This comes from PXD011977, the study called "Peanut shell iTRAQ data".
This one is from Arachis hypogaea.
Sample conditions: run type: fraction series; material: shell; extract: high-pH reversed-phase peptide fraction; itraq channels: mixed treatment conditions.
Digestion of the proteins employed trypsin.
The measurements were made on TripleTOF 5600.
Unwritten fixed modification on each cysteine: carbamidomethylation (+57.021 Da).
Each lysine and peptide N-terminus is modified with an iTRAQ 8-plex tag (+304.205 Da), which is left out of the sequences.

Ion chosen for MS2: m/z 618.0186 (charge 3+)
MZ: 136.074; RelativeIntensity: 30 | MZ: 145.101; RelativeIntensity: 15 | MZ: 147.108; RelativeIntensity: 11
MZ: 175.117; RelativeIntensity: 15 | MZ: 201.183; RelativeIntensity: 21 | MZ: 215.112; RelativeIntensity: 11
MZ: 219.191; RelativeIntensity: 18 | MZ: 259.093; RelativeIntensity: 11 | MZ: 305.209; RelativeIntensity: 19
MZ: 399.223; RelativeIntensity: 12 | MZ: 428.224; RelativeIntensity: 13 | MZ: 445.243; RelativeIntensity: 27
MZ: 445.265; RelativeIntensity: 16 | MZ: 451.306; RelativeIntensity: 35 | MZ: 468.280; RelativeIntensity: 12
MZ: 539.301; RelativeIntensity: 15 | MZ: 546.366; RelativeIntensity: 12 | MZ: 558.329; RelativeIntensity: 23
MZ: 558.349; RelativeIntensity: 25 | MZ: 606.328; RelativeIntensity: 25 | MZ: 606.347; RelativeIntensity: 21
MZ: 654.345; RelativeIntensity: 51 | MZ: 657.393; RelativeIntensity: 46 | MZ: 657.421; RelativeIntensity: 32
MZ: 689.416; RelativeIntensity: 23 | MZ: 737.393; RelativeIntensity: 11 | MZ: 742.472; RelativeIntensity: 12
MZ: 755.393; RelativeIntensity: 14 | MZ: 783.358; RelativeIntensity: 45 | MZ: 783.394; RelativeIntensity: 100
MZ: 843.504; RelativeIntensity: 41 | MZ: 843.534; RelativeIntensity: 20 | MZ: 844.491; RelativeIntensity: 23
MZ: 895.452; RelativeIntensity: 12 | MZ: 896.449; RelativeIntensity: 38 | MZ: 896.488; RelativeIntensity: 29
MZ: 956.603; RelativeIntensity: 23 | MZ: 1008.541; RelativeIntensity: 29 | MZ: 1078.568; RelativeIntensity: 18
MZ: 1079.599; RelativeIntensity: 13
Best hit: YADEILSVVLAQAR
Confidence: 0.99
Not ruled out: nothing close
Calculated monoisotopic mass: 1851.0409 Da
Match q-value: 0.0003
Neutral mass: 1851.034 Da
Order taken from the database: A2-D3, S7-V8, L10-A13
Fragment matches:
| m/z | ion |
|---|---|
| 175.12 | y1 |
| 558.33 | y5 |
| 657.39 | y6 |
| 843.50 | y8 |
| 956.60 | y9 |
| 468.28 | b1 |
| 654.35 | b3 |
| 783.39 | b4 |
| 896.45 | b5 |
| 428.22 | y4-NH3 |
| 1078.57 | b7-H2O |
| 136.07 | immonium Y |